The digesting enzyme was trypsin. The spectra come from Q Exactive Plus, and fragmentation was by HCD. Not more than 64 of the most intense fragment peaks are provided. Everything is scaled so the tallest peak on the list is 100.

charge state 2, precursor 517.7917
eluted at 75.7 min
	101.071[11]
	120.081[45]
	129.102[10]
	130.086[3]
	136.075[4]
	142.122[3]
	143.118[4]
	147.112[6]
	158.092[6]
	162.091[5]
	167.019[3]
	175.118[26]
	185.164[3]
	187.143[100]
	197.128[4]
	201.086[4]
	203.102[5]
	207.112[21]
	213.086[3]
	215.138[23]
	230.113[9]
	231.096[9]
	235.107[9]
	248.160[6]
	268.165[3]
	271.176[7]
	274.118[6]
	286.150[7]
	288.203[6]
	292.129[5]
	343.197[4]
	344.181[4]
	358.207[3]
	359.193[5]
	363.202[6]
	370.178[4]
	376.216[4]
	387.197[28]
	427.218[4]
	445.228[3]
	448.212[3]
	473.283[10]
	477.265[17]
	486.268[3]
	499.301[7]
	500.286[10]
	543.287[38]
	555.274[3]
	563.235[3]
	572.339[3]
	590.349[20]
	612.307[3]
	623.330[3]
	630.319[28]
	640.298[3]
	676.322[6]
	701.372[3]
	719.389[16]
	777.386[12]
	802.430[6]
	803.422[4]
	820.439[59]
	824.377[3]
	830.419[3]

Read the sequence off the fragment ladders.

The precursor at m/z 517.7917 with charge 2+ has a neutral mass of 1033.569 Da.

y fragments, read from the C-terminus, starting with one water and one proton (19.018):
y1 147.112: +128.094 = K
y2 248.160: +101.048 = T
y3 376.216: +128.056 = Q
y4 477.265: +101.049 = T
y5 590.349: +113.084 = L/I
y6 719.389: +129.040 = E
y7 820.439: +101.050 = T
Gap between the last y ion and the whole peptide (MH+): 214.14 = tentatively L/I + T, order unknown

b ladder as read from the N-terminus, with a proton (1.007) as the base:
b2 215.138: +214.131 = tentatively L/I + T, order unknown
b4 445.228: +230.090 = tentatively E + T, or M + V, order unknown

What the steps support is (214.131 Da)TELTQTK; they leave the rest open. L = Leu or Ile.

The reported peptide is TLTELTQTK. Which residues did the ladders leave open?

214.131 = TL (calculated 214.132)
Its calculated mass is 1033.566 Da, and the precursor gives 1033.569.

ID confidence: high
Interpreted peaks:
- 147.112: y1+
- 248.160: y2+
- 376.216: y3+
- 477.265: y4+
- 590.349: y5+
- 719.389: y6+
- 820.439: y7+
- 215.138: b2+
- 445.228: b4+
- 129.102: y1-H2O+
- 130.086: y1-NH3+
- 358.207: y3-H2O+
- 359.193: y3-NH3+
- 572.339: y5-H2O+
- 802.430: y7-H2O+
- 197.128: b2-H2O+
- 427.218: b4-H2O+
- 187.143: a2+
- 203.102: int(TE-CO)
- 213.086: int(TE-H2O)
- 230.113: int(TQ)
- 231.096: int(TE)
- 343.197: int(LTQ)
- 344.181: int(LTE)
- 101.071: imm. Q